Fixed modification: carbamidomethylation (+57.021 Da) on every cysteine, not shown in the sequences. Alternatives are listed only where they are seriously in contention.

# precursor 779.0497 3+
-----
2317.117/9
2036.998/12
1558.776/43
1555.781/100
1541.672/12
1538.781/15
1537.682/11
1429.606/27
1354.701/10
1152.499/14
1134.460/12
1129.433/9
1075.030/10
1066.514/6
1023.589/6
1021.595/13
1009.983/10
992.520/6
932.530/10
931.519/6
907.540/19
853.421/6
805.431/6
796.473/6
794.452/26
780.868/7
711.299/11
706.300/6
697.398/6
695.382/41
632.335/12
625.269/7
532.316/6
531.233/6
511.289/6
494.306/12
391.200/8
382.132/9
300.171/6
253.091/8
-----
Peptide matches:
1) WIQEHPECAYNLVNSPHLK: 90%
Elemental formula: C105H155N29O30S; Calculated monoisotopic mass: 2334.1215 Da; Precursor error: +2.5 ppm; Share of listed intensity explained: 34%; Backbone bonds with an ion: 7 of 18; Species: Homo sapiens; Residues the ladder does not order: Q3-Y10, N14-S15, P16-K19
Fragment ions: b2 300.17; YNL internal 391.20; y4 494.31; y9^2 511.29; y6 695.38; b11-17^2 706.30; y7 794.45; y8 907.54; y17-17^2 1009.98; y9 1021.60; y18-17^2 1066.51; y18^2 1075.03; b9-17 1134.46; b12 1541.67

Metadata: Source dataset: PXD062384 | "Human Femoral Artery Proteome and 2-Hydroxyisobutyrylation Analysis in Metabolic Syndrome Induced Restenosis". The sample material stems from Homo sapiens. Digestion was done with trypsin. Instrument for these spectra: timsTOF Pro. Fragment m/z values are singly charged equivalents where a charge could be assigned, and as recorded otherwise.